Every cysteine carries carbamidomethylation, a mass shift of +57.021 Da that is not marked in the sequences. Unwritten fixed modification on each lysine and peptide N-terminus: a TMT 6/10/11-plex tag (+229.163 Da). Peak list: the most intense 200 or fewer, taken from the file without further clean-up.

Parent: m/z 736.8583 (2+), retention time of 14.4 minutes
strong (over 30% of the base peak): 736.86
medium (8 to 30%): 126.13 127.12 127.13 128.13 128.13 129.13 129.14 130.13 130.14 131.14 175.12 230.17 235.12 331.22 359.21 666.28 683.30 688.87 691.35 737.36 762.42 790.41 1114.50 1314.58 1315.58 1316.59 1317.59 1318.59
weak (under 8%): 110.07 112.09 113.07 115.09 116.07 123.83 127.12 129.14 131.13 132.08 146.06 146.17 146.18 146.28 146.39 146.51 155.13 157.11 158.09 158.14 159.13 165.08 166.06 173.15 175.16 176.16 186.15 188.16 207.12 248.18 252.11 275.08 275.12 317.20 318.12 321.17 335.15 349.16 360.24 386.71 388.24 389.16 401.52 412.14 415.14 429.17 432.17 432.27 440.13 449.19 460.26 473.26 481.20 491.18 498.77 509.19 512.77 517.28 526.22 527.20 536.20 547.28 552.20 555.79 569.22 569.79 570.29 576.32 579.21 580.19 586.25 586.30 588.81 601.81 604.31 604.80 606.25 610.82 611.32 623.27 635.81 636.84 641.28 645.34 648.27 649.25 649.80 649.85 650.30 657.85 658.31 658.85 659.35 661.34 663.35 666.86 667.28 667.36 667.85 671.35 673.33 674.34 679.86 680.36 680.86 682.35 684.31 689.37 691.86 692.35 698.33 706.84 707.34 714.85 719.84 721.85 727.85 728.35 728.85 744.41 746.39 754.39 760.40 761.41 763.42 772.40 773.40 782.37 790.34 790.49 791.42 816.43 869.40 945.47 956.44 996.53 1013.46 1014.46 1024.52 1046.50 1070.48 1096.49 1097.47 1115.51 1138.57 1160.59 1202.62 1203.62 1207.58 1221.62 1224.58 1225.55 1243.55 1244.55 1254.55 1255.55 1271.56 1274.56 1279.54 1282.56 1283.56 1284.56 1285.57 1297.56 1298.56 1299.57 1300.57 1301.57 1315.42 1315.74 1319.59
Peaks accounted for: 736.86 [prec 2+], 737.36 [prec 2+ isotope], 691.35 [b5], 790.41 [b6], 130.13 [tag reporter], 131.14 [tag reporter], 683.30 [y5], 129.13 [tag reporter], 128.13 [tag reporter], 230.17 [intact tag], 129.14 [tag reporter], 175.12 [y1], 126.13 [tag reporter], 130.14 [tag reporter], 1114.50 [y10], 127.12 [tag reporter], 127.13 [tag reporter], 128.13 [tag reporter], 359.21 [b1], 666.28 [y5-NH3], 331.22 [a1], 235.12 [internal PH], 762.42 [a6], 728.35 [prec-NH3 2+], 1013.46 [y9], 673.33 [b5-H2O], 772.40 [b6-H2O], 604.31 [b4], 727.85 [prec-H2O 2+], 432.17 [y3-NH3], 349.16 [internal PHN], 663.35 [a5], 207.12 [internal PH-CO], 335.15 [y2], 449.19 [y3], 684.31 [y5 isotope], 782.37 [y6], 869.40 [y7], 791.42 [b6 isotope], 460.26 [b2], 432.27 [a2], 1115.51 [y10 isotope], 110.07 [H immonium], 509.19 [internal PHNC], 275.08 [internal NC], 569.22 [y4-NH3], 112.09 [R-NH3 immonium], 1024.52 [b8], 512.77 [b8 2+], 692.35 [b5 isotope], 728.85 [prec-NH3 2+ isotope], 956.44 [y8], 517.28 [b3], 586.25 [y4], 576.32 [a4], 318.12 [y2-NH3], 252.11 [internal HN], 158.09 [y1-NH3], 569.79 [b9 2+], 1014.46 [y9 isotope], 157.11 [y1-H2O], 667.28 [y5-NH3 isotope], 763.42 [a6 isotope], 649.80 [b10 2+], 996.53 [a8], 1138.57 [b9], 773.40 [b6-H2O isotope], 674.34 [b5-H2O isotope], 1097.47 [y10-NH3], 1096.49 [y10-H2O], 131.13 [tag reporter], 570.29 [b9 2+ isotope], 129.14 [tag reporter], 650.30 [b10 2+ isotope], 586.30 [b4-H2O], 127.12 [tag reporter], 412.14 [internal HNC]
Best hit: ETGSSVPHNCR
Certainty: 0.99
PTMs: only the fixed ones
Chemical formula: C56[13C]4H98N19[15N]O21S
Monoisotopic mass: 1471.7041 Da
Mass error: -1.4 ppm
Matched intensity: 73%
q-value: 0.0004
Protein: Ribonuclease 4 (Rnase4, O55004)
Residues: 111-121
Observed mass: 1471.702 Da
Residues whose order the peaks leave open: none

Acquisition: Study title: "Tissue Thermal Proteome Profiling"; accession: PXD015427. The biological source of the sample is Rattus norvegicus. Proteolysis was carried out with trypsin. Mass spectrometer: Q Exactive. Fragmentation method: HCD.